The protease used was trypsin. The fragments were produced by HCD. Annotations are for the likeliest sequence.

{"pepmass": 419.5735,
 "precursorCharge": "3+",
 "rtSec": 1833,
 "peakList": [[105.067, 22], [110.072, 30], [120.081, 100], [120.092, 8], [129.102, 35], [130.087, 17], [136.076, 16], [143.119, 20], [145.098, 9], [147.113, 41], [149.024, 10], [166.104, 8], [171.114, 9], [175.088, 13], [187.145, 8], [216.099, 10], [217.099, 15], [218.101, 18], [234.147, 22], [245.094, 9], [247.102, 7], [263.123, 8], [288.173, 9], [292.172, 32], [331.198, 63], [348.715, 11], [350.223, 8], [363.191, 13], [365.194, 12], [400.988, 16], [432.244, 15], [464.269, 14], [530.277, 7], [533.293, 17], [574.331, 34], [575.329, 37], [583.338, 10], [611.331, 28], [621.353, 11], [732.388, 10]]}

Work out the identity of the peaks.
147.113 = y1 +K, 234.147 = y2 +S, 331.198 = y3 +P, 166.104 = y3 2+, 432.244 = y4 +T, 533.293 = y5 +T, 350.223 = b3 +VLH, 464.269 = b4 +N, 611.331 = b5 +F, 129.102 = y1-H2O, 130.087 = y1-NH3, 583.338 = a5, 365.194 = LHN internal, 110.072 = immonium H, 120.081 = immonium F

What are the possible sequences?
VLHNFLTTPSK (confidence 0.99)